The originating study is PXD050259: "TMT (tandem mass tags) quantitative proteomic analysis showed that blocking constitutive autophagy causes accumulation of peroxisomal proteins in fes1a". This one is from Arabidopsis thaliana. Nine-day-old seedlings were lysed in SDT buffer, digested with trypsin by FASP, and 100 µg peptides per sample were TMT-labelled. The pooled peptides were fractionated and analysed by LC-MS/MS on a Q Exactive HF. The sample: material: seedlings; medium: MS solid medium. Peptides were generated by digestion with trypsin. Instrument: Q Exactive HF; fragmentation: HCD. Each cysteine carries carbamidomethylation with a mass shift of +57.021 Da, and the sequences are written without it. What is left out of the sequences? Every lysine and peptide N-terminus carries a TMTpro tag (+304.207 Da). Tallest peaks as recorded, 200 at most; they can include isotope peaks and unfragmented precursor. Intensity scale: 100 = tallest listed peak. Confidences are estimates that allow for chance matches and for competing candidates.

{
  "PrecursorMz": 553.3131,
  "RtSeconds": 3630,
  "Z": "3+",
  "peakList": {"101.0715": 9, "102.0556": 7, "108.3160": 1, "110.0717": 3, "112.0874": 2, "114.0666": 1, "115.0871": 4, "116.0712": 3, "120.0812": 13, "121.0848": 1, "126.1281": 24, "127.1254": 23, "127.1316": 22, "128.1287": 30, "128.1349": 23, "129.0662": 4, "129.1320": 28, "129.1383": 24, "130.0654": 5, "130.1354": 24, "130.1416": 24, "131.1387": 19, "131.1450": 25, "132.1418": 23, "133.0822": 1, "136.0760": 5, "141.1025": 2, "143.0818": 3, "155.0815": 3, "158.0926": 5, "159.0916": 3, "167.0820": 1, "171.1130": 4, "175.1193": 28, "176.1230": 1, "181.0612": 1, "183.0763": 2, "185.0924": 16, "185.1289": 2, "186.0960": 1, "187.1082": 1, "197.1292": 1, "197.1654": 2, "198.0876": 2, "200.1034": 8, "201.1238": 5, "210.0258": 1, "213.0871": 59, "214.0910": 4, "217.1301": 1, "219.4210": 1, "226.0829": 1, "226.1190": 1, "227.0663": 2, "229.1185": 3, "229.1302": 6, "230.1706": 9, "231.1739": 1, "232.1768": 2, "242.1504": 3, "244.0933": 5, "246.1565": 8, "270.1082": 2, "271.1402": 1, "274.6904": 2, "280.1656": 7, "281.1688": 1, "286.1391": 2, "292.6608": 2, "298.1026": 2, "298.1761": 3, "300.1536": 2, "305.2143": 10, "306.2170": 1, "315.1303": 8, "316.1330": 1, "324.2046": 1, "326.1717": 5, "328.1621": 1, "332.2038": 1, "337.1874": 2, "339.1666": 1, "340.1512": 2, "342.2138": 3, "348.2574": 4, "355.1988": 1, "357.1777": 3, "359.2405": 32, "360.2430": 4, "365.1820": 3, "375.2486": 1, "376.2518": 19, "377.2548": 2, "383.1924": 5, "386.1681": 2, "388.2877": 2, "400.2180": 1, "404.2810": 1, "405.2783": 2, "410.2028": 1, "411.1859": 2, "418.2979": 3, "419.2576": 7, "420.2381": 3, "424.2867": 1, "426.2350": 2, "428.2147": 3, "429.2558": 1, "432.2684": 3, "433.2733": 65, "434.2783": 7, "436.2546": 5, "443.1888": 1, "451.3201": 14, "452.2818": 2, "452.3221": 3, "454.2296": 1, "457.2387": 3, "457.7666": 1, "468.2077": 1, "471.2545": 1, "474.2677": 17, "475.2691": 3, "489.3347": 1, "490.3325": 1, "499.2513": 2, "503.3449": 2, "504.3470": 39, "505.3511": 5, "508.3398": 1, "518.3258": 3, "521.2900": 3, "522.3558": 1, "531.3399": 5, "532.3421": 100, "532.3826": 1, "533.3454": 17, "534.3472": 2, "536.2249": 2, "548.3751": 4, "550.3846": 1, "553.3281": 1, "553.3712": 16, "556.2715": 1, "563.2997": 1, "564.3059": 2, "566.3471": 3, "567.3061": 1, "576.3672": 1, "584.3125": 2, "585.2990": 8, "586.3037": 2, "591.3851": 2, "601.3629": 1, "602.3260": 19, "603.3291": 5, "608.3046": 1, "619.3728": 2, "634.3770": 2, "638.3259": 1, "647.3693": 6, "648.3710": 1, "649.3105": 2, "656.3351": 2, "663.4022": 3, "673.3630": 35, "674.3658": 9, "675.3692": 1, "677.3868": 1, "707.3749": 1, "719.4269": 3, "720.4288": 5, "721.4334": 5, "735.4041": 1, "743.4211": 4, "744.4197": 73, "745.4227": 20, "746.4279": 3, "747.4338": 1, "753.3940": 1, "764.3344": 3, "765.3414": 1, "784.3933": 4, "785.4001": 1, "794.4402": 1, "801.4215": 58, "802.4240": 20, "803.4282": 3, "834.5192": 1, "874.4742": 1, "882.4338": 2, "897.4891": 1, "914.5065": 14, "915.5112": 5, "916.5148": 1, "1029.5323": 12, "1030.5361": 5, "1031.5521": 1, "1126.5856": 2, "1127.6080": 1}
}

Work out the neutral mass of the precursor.
The neutral mass is 1656.917 Da, from (m/z − 1.00728) × 3.

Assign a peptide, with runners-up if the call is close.
- AGVPDLGAAQDLAR (confident)

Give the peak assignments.
b3 (532.34), b5 (744.42), b2 (433.27), internal PD (213.09), y8 (801.42), a3 (504.35), y6 (673.36), y3 (359.24), reporter (128.13), y1 (175.12), reporter (129.13), reporter (131.15), reporter (130.14), reporter (129.14), reporter (130.14), reporter (126.13), reporter (128.13), reporter (132.14), reporter (127.13), reporter (127.13), y8 M+1 (802.42), b5 M+1 (745.42), reporter (131.14), y5 (602.33), b1 (376.25), b3 M+1 (533.35), y4 (474.27), internal PD-CO (185.09), y9 (914.51), y10 (1029.53), tag ion (305.21), immonium Q (101.07), y6 M+1 (674.37), y2 (246.16), internal AQ (200.10), internal AQD (315.13), y5-NH3 (585.30), b2 M+1 (434.28), y2-NH3 (229.13), internal PDL (326.17), a3 M+1 (505.35), internal QD (244.09), y1-NH3 (158.09), y9 M+1 (915.51), y10 M+1 (1030.54), y5 M+1 (603.33), internal DL-CO (201.12), internal PDLG (383.19), internal GA (129.07), internal LG (171.11), a1 (348.26), y3 M+1 (360.24), internal AA-CO (115.09), internal PD M+1 (214.09), y8-NH3 (784.39), b5 M+2 (746.43), internal DL (229.12), y4-NH3 (457.24), internal QDL (357.18), internal LGA (242.15), y8 M+2 (803.43), y4 M+1 (475.27), internal AA (143.08), y3-NH3 (342.21), internal AQDL (428.21), internal AAQD (386.17), y5-H2O++ (292.66), immonium R-NH3 (112.09), y5-H2O (584.31), y6++ (337.19), b3 M+2 (534.35), b1 M+1 (377.25), internal LA (185.13), y6-NH3 (656.34), a2 (405.28), y5-NH3 M+1 (586.30), internal DLG (286.14), y11 (1126.59), internal DLA (300.15), y6 M+2 (675.37), internal VP (197.13), y9 M+2 (916.51), y1 M+1 (176.12), internal AAQ (271.14), internal AQD M+1 (316.13), internal PDLGA (454.23), internal PD-CO M+1 (186.10), y8-NH3 M+1 (785.40), internal GAAQ (328.16), tag ion M+1 (306.22), b5 M+3 (747.43)